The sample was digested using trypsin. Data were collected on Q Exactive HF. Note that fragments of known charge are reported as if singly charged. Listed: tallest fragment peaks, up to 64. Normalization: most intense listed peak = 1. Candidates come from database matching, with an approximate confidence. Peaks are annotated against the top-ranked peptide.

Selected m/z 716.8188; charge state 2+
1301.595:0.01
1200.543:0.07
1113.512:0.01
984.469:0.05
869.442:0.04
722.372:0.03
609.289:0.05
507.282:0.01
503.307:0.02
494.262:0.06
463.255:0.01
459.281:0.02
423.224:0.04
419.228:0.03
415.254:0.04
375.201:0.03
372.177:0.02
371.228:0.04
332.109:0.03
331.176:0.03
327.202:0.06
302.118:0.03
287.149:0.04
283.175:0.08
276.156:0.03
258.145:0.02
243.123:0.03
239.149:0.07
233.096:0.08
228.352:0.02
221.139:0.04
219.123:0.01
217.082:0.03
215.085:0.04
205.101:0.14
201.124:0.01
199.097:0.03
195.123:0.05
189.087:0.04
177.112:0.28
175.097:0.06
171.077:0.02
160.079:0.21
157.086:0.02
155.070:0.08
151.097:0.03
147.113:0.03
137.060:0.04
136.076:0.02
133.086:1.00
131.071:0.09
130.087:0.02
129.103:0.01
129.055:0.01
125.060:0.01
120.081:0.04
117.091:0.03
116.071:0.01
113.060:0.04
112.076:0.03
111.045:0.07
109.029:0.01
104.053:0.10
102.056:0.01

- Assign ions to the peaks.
  y1 147.113, y2 276.156, y3 423.224, y4 494.262, y5 609.289, y6 722.372, y7 869.442, y8 984.469, y9 1113.512, y10 1200.543, y11 1301.595, b2 233.096, y1-H2O 129.103, y1-NH3 130.087, y2-H2O 258.145, b2-H2O 215.085, b3-H2O 302.118, a2 205.101, int SED 332.109, Imm-E 102.056, Imm-M 104.053, Imm-F 120.081

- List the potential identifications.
  MTSEDFLDAFEK (99%)

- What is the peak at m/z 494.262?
  The ion y4 gives the peak at m/z 494.262; it corresponds to the last 4 residues (AFEK), charge 1+.